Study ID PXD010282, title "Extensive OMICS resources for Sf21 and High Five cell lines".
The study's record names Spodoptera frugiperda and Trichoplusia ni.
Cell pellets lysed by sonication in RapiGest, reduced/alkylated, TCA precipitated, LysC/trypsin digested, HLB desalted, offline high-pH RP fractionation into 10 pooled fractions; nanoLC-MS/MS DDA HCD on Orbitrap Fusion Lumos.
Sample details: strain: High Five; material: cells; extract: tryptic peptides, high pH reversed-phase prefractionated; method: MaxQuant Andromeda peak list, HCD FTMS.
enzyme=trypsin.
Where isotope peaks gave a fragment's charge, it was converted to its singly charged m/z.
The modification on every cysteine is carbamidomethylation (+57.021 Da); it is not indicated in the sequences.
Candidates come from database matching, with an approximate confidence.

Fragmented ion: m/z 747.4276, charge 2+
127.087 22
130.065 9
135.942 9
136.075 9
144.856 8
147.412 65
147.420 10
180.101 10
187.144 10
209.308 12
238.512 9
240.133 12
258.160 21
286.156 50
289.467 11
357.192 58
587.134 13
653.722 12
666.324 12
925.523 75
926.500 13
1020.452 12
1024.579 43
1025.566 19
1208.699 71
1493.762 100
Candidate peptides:
#1 VWALVGTELHQIK | 0.90
Theoretical neutral mass: 1492.8402 Da
Error: +0.3 ppm
Explained intensity: 35%
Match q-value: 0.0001
Measured neutral mass: 1492.841 Da
Order not shown by the fragments: V1-W2, V5-K13
Annotation: 1208.699 [y11], 357.192 [b3], 286.156 [b2], 1024.579 [y9], 258.160 [a2]